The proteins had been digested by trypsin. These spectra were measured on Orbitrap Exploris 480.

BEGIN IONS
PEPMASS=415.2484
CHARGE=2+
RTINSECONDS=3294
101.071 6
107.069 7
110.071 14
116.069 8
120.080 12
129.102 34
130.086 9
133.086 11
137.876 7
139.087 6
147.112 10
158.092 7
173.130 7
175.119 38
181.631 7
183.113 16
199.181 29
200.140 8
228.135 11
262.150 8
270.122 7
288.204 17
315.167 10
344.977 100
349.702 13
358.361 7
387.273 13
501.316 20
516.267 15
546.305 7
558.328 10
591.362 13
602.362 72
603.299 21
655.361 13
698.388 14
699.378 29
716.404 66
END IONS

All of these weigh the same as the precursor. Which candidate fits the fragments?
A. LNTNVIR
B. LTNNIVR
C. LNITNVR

Option A.

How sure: 99%
Fragment matches: 175.119 = y1 +R | 288.204 = y2 +I | 387.273 = y3 +V | 501.316 = y4 +N | 602.362 = y5 +T | 716.404 = y6 +N | 228.135 = b2 +LN | 158.092 = y1-NH3 | 698.388 = y6-H2O | 699.378 = y6-NH3 | 349.702 = y6-H2O++ | 200.140 = a2 | 315.167 = internal-TNV